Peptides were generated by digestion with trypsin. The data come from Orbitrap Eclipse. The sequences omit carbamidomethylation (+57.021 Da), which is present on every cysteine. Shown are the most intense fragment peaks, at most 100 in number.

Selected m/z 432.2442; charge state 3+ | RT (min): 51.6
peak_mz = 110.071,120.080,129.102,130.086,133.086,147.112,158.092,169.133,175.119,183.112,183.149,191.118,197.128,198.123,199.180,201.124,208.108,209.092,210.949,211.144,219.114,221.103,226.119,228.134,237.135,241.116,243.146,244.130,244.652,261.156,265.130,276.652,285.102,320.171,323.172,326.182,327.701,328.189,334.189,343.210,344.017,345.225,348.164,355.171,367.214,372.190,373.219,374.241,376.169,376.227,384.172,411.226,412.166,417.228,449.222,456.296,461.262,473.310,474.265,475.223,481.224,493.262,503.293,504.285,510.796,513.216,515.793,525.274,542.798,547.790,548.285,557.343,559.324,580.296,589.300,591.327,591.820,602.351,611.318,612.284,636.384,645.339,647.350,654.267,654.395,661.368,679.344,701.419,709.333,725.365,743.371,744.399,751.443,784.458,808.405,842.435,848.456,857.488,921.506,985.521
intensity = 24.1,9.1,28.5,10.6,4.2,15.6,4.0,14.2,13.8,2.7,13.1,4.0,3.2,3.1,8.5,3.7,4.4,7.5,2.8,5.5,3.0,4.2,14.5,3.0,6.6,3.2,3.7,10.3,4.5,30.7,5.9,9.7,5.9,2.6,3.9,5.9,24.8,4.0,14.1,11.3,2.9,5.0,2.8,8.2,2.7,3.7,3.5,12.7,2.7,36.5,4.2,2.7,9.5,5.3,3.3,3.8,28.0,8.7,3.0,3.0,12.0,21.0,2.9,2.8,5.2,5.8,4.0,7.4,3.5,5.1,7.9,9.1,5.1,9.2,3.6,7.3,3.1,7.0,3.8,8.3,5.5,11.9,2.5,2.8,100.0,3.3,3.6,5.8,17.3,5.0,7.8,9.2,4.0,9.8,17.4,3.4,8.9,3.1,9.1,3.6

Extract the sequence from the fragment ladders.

The precursor's neutral mass is 1293.711 Da, given m/z 432.2442 and charge 3+.

y ladder (C-terminus first), start = water + proton (19.018):
y1 147.112: +128.094 = K
y2 261.156: +114.044 = N
y3 374.241: +113.085 = L/I
y4 473.310: +99.069 = V
y5 602.351: +129.041 = E
y6 701.419: +99.068 = V
y7 848.456: +147.037 = M(+15.99)
y8 985.521: +137.065 = H
Subtract the last y ion from the whole peptide (MH+): 309.20 = a gap, left open

Partial sequence: [309.20 Da]HM[+15.9949]VEVLNK. L is written for L/I.

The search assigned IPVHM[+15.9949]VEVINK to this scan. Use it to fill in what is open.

The gap of 309.20 is IPV, calculated 309.205.
Total: 1293.711 Da calculated, 1293.711 Da from the precursor.

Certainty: very high, 99%
Peaks accounted for:
| m/z | ion |
|---|---|
| 110.07 | immonium H |
| 129.10 | y1-H2O |
| 130.09 | y1-NH3 |
| 147.11 | y1 |
| 183.15 | a2 |
| 211.14 | b2 |
| 243.15 | y2-H2O |
| 244.13 | y2-NH3 |
| 261.16 | y2 |
| 328.19 | int. VEV |
| 334.19 | int. PVH |
| 374.24 | y3 |
| 384.17 | int. VHM[+15.9949] |
| 461.26 | y8-CH4SO++ |
| 473.31 | y4 |
| 475.22 | int. M[+15.9949]VEV |
| 481.22 | int. PVHM[+15.9949] |
| 493.26 | y8++ |
| 510.80 | y9-CH4SO++ |
| 513.22 | int. HM[+15.9949]VE |
| 542.80 | y9++ |
| 559.32 | y10-CH4SO++ |
| 580.30 | int. PVHM[+15.9949]V |
| 591.33 | y10++ |
| 602.35 | y5 |
| 701.42 | y6 |
| 709.33 | int. PVHM[+15.9949]VE |
| 784.46 | y7-CH4SO |
| 848.46 | y7 |
| 857.49 | b8-CH4SO |
| 985.52 | y8 |
Looks chimeric with: LPPTLPAR (2+, m/z 432.77): y1 175.12, y3 343.21, y4 456.30, y5 557.34, y6 654.40, y7 751.44